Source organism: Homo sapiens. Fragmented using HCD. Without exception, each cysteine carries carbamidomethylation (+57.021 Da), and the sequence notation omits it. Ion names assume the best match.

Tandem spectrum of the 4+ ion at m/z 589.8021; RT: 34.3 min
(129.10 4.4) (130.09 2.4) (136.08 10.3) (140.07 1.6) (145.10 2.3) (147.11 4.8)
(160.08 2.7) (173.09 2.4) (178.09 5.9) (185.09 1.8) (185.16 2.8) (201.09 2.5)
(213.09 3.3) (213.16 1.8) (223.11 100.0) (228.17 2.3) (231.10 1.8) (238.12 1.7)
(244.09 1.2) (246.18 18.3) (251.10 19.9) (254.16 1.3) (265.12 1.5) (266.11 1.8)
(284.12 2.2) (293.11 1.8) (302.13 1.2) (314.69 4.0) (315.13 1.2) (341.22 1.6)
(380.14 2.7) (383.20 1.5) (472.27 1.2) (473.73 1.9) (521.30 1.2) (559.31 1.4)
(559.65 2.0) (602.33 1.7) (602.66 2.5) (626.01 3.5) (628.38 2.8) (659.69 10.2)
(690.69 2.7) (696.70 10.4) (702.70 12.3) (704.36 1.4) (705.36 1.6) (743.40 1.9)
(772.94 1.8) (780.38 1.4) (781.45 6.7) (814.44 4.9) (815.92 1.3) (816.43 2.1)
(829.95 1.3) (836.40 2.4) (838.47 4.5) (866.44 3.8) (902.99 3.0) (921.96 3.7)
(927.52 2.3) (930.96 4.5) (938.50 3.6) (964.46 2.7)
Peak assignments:
147.11: y1
246.18: y2
472.27: y4
628.38: y5
314.69: y5 2+
743.40: y6
814.44: y7
927.52: y8
781.45: y14 2+
521.30: y14 3+
838.47: y15 2+
559.31: y15 3+
902.99: y16 2+
602.33: y16 3+
938.50: y17 2+
626.01: y17 3+
659.69: y18 3+
702.70: y19 3+
251.10: b2
380.14: b3
129.10: y1-H2O
130.09: y1-NH3
228.17: y2-H2O
772.94: y14-NH3 2+
829.95: y15-NH3 2+
223.11: a2
145.10: TA-CO internal
173.09: TA internal
201.09: AE internal
213.09: ET-H2O internal
231.10: ET internal
244.09: EN internal
254.16: PR internal
265.12: YE-CO internal
284.12: ETA-H2O internal
293.11: YE internal
302.13: ETA internal
315.13: AEN internal
383.20: RPE internal
136.08: imm(Y)
559.65: y15 3+ M+1
602.66: y16 3+ M+1
Match: SYETAENPRPVGQLADRPEVK, near certain
Formula: C101H162N30O35
Cleavages seen: 13 of 20
Order not shown by the fragments: S1-Y2, P8-Q13, P18-E19